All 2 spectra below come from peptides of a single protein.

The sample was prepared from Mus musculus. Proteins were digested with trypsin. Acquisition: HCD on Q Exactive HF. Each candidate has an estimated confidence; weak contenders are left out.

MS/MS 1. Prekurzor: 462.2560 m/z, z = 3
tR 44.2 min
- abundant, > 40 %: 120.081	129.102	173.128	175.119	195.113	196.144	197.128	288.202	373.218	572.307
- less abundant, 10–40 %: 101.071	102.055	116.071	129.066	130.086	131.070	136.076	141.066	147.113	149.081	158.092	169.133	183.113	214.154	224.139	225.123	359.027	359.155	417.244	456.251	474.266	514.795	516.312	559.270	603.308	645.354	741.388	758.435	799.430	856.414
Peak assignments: 175.119 [y1 +R], 288.202 [y2 +L], 417.244 [y3 +E], 516.312 [y4 +V], 645.354 [y5 +E], 758.435 [y6 +L], 514.795 [y9 2+ +GGR], 572.307 [y10 2+ +D], 158.092 [y1-NH3], 224.139 [b2-H2O], 225.123 [b2-NH3], 101.071 [a1], 214.154 [a2], 456.251 [parent-H2O 3+], 102.055 [Imm-E]
Ranked matches:
#1 QLDGGRLEVELR - 0.99

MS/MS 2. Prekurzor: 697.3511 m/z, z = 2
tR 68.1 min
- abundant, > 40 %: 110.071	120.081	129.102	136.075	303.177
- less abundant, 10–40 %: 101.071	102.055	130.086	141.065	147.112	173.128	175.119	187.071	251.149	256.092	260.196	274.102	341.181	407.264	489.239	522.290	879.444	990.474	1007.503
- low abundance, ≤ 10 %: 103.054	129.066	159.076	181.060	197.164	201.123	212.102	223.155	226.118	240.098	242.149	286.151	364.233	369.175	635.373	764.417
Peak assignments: 147.112 [y1 +K], 260.196 [y2 +L], 407.264 [y3 +F], 522.290 [y4 +N(+0.98)], 635.373 [y5 +I], 764.417 [y6 +E], 879.444 [y7 +D], 1007.503 [y8 +Q], 187.071 [b2 +AD], 274.102 [b3 +S], 129.102 [y1-H2O], 130.086 [y1-NH3], 990.474 [y8-NH3], 256.092 [b3-H2O], 369.175 [b4-H2O], 159.076 [a2], 101.071 [Imm-Q], 102.055 [Imm-E], 120.081 [Imm-F]
Ranked matches:
#1 ADSLQDEIN(+0.98)FLK - 0.99

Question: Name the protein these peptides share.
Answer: Keratin, type II cytoskeletal 7 (Krt7, Q9DCV7).

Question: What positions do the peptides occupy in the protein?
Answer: QLDGGRLEVELR (150-161), ADSLQDEINFLK (209-220).

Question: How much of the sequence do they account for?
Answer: 24 out of 457 residues (5%).